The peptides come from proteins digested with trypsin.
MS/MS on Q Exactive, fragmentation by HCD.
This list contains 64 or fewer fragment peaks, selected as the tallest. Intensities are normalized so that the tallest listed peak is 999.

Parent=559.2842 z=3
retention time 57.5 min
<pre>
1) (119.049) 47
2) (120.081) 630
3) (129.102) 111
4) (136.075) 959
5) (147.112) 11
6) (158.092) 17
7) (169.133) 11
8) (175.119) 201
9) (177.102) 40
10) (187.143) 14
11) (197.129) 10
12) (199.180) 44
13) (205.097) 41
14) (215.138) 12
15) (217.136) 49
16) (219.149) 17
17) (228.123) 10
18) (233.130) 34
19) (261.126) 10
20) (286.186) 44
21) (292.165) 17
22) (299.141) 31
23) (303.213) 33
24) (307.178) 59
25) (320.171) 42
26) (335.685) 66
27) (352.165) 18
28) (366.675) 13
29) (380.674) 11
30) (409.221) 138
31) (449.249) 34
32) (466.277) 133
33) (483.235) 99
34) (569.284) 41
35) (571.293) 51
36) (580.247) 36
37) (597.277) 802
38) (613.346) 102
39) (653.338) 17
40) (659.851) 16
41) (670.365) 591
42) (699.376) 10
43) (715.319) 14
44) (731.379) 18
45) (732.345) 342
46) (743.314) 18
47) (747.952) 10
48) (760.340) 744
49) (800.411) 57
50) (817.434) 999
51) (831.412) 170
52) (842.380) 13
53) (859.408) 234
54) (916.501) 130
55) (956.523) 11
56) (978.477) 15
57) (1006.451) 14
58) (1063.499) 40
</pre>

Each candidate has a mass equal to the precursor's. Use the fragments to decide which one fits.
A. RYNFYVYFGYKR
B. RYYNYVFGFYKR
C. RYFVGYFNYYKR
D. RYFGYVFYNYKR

B, that is, RYYNYVFGFYKR.

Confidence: 99%
Marked peaks: 817.434: y(6); 136.075: imm. Y; 597.277: b(4); 760.340: b(5); 120.081: imm. F; 670.365: y(5); 732.345: a(5); 859.408: b(6); 175.119: y(1); 831.412: a(6); 409.221: y(6)++; 466.277: y(3); 916.501: y(7); 613.346: y(4); 483.235: b(3); 335.685: y(5)++; 307.178: y(4)++; 800.411: y(6)-NH3; 286.186: y(2)-NH3; 320.171: b(2); 569.284: a(4); 205.097: int(FG); 177.102: int(FG-CO); 1063.499: b(8); 580.247: b(4)-NH3; 449.249: y(3)-NH3; 303.213: y(2); 299.141: b(4)++; 352.165: int(FGF); 743.314: b(5)-NH3; 292.165: int(YK); 653.338: y(5)-NH3; 158.092: y(1)-NH3; 842.380: b(6)-NH3; 380.674: b(5)++